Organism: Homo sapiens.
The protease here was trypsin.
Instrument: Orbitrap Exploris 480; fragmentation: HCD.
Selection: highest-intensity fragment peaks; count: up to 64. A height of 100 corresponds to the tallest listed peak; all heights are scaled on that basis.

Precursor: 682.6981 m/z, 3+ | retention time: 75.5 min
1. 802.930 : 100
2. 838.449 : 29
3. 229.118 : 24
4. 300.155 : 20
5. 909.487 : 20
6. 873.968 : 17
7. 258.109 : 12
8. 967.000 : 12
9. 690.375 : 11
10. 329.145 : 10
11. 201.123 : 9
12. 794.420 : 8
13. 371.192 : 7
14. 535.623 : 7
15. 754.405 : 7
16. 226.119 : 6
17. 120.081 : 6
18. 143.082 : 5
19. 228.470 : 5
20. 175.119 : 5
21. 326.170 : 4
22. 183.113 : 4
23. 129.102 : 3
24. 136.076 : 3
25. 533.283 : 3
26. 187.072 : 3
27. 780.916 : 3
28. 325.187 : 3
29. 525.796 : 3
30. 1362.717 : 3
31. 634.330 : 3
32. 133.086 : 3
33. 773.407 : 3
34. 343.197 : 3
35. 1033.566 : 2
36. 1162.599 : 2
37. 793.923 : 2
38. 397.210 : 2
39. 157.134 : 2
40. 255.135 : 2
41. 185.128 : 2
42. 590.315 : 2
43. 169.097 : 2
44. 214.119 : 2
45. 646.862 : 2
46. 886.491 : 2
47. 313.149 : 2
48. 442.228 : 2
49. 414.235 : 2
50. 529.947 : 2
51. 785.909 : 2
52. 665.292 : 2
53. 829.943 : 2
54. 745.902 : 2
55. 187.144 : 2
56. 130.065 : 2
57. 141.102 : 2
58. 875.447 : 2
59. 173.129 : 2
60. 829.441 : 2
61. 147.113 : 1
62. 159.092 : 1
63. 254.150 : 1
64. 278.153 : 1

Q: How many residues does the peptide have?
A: 19 residues.

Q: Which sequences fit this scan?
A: {"LDAAAPQSLEFLRTPFGGR": "99%"}

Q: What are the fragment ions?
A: y(1) (175.119), y(5) (533.283), y(6) (634.330), y(9) 2+ (525.796), y(10) 2+ (590.315), y(11) 2+ (646.862), y(12) 2+ (690.375), y(13) 2+ (754.405), y(14) 2+ (802.930), y(15) 2+ (838.449), y(16) 2+ (873.968), y(17) 2+ (909.487), y(18) 2+ (967.000), b(2) (229.118), b(3) (300.155), b(4) (371.192), b(5) (442.228), y(7)-NH3 (773.407), y(8)-NH3 (886.491), y(9)-NH3 (1033.566), y(10)-NH3 (1162.599), y(12)-NH3 (1362.717), y(14)-H2O 2+ (793.923), y(14)-NH3 2+ (794.420), y(15)-H2O 2+ (829.441), y(15)-NH3 2+ (829.943), a(2) (201.123), a(4) (343.197), a(5) (414.235), internal AP-CO (141.102), internal AA (143.082), internal AP (169.097), internal DA (187.072), internal AAA (214.119), internal PQ (226.119), internal DAA (258.109), internal PQS (313.149), internal DAAA (329.145), immonium F (120.081)

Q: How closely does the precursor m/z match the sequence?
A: Calculated m/z 682.6971 implies an error of +1.5 ppm.